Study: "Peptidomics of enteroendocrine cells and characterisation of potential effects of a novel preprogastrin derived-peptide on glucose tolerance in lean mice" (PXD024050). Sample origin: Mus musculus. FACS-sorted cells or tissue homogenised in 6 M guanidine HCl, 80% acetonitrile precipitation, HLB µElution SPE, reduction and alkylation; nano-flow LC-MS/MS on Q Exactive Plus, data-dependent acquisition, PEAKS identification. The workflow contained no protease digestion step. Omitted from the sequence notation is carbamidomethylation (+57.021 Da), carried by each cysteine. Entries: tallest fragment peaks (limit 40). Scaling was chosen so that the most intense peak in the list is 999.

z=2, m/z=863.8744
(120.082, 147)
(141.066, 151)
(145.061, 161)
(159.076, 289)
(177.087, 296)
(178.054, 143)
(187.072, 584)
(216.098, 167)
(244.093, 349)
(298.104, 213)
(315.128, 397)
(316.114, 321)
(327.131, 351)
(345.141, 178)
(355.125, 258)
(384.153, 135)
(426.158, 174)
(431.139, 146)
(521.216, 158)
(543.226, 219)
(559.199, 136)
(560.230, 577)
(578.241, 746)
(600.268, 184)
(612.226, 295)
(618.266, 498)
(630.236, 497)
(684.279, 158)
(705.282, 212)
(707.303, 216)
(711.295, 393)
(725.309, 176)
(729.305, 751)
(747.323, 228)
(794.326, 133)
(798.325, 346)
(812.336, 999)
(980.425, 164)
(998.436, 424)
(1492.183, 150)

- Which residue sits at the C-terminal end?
  Alanine, A.

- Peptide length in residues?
  Residue count: 18.

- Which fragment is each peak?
  177.087: y2 +SA, 521.216: y6, 578.241: y7 +G, 725.309: y8 +F, 812.336: y9 +S, 998.436: y11 +SV, 187.072: b2 +GE, 316.114: b3 +E, 431.139: b4 +D, 559.199: b5 +Q, 630.236: b6 +A, 729.305: b7 +V, 216.098: y3-H2O, 345.141: y4-H2O, 560.230: y7-H2O, 707.303: y8-H2O, 794.326: y9-H2O, 980.425: y11-H2O, 298.104: b3-H2O, 612.226: b6-H2O, 711.295: b7-H2O, 798.325: b8-H2O, 159.076: a2, 145.061: int(GS), 244.093: int(DQ), 315.128: int(DQA), 120.082: Imm-F

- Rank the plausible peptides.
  {"GEEDQAVSVSFGGTEGSA": "high, 99%"}

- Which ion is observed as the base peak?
  The peak at m/z 812.336 belongs to y9, i.e. the last 9 residues (SFGGTEGSA), charge 1+.

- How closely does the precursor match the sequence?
  Calculated m/z: 863.8738; error: +0.7 ppm.

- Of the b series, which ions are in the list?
  b2, b3, b4, b5, b6 and b7.

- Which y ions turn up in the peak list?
  y2, y6, y7, y8, y9 and y11.